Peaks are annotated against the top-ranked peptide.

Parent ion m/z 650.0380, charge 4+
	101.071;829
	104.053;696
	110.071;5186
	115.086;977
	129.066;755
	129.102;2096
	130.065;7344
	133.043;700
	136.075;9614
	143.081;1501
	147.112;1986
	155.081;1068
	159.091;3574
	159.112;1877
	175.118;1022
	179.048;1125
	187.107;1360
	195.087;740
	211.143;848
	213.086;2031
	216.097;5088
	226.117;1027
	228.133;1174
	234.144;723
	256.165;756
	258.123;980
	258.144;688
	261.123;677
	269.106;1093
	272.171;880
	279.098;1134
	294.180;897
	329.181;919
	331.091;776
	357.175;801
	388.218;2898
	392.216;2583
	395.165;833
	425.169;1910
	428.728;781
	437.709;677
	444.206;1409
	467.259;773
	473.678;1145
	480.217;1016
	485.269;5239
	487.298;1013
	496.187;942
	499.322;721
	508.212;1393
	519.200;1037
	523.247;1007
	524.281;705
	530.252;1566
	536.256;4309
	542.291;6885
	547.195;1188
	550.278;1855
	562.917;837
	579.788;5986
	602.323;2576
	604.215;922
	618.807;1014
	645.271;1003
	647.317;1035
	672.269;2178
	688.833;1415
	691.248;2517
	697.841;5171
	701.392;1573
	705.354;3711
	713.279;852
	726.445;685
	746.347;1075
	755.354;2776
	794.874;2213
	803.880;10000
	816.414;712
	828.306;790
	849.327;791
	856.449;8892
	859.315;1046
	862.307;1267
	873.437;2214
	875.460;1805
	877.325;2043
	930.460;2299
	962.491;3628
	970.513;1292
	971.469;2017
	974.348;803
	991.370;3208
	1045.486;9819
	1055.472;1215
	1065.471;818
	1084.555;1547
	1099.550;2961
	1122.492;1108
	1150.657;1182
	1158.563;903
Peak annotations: 803.88 y16 2+, 136.08 imm Y, 542.29 y6, 485.27 y5, 110.07 imm H, 697.84 y14 2+, 536.26 y16 3+, 705.35 y7, 962.49 y10, 159.09 imm W, 991.37 b8, 1099.55 y11, 388.22 y4, 755.35 y15 2+, 691.25 b6, 794.87 y16-H2O 2+, 129.10 y1-H2O, 877.33 b7, 213.09 int. PD, 147.11 y1, 550.28 y11 2+, 875.46 y9, 688.83 y14-H2O 2+, 508.21 int. PDTGH, 547.20 b4, 279.10 b2, 269.11 int. MH, 746.35 y15-H2O 2+, 155.08 int. GP, 859.32 b7-H2O, 519.20 a4, 647.32 y13 2+, 618.81 y12 2+, 645.27 int. PDTGHH, 496.19 b8 2+, 604.22 b5, 974.35 b8-NH3, 849.33 a7, 467.26 y5-H2O, 195.09 int. HG, 234.14 y2, 524.28 y6-H2O, 104.05 imm M, 258.14 int. SGL
Hits:
1) YDMHGSWNPDTGHHSGLYGPPGSK - very strong
Mods: none
Share of listed intensity explained: 52%
Protein: Acidic mammalian chitinase-like (LOC116288316, A0A6P8HE76)
Precursor neutral mass: 2596.123 Da
Peptide ends: one end was not made by the enzyme
Order taken from the database: Y1-D2, M3-H4, G16-L17, P21-G22

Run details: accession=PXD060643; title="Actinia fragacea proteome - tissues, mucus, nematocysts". Source organism: Actinia fragacea. The sample: extract: SDT buffer protein extract, trypsin digest. Digestion of the proteins employed trypsin. Spectra were acquired on Q Exactive HF.